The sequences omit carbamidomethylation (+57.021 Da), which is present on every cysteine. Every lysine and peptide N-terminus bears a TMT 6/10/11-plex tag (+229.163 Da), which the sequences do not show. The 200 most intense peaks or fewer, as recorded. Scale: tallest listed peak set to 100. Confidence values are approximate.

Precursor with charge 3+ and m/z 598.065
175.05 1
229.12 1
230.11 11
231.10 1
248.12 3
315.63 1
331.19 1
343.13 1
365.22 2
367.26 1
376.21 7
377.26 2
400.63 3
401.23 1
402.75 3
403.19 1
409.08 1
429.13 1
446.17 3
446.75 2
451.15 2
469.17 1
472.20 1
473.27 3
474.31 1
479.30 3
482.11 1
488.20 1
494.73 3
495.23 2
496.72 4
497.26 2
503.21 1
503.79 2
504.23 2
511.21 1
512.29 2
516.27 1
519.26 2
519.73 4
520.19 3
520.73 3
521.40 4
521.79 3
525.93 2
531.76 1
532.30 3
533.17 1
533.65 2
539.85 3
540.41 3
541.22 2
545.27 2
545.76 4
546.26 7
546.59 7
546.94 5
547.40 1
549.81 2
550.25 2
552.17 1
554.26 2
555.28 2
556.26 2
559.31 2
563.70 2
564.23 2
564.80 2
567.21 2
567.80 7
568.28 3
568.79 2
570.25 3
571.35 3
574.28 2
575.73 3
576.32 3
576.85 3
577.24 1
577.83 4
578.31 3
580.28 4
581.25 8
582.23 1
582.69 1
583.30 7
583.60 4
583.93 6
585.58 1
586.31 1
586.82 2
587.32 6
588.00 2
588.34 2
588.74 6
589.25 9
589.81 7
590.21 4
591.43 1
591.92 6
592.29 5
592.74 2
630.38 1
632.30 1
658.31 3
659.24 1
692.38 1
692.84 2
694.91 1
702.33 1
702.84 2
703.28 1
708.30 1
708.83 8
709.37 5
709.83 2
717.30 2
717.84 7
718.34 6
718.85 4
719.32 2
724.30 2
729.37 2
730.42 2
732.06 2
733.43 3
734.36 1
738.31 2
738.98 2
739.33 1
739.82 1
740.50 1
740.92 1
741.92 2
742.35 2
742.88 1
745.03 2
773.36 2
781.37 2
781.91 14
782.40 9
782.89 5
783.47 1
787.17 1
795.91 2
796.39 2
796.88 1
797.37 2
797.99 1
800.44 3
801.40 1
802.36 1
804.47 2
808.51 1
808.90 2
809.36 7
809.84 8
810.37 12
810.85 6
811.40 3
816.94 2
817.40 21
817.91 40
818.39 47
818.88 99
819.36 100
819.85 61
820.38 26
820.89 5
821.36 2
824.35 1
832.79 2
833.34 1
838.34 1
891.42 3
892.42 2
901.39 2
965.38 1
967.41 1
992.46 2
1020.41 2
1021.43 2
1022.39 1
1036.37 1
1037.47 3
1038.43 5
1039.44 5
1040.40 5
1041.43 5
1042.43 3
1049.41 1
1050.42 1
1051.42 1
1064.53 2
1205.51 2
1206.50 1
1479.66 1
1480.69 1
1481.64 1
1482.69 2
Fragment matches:
376.21,y1+
377.26,y1+ M+1
587.32,b1+
708.83,b8++
733.43,y2+
734.36,y2+ M+1
782.40,b4-H2O+
800.44,b4+
801.40,b4+ M+1
804.47,y3+
Top hit: KAAATSAKK [90%]
Mods: only the fixed ones
Formula: C69[13C]16H150N16[15N]4O20
Intensity explained: 5%
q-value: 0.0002
From protein: Nucleolin (NCL, P19338)
Location: 55-63
Organism: Homo sapiens

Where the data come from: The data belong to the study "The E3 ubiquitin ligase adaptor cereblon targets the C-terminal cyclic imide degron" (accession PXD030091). Species listed for the study: Homo sapiens and Bos taurus. The study maps C-terminal cyclic imide post-translational modifications in proteins and tests whether the E3 ligase adaptor cereblon recognises them as degrons. Proteomes of tissues (red blood cells, bovine lens) and human cell lines were profiled by TMT-labelled quantitative proteomics to see how cereblon regulates these modifications globally. The peptides result from digestion with trypsin. The mass spectrometer used was Orbitrap Fusion Lumos, with CID as the fragmentation method. Fragment tolerance: 0.5 m/z.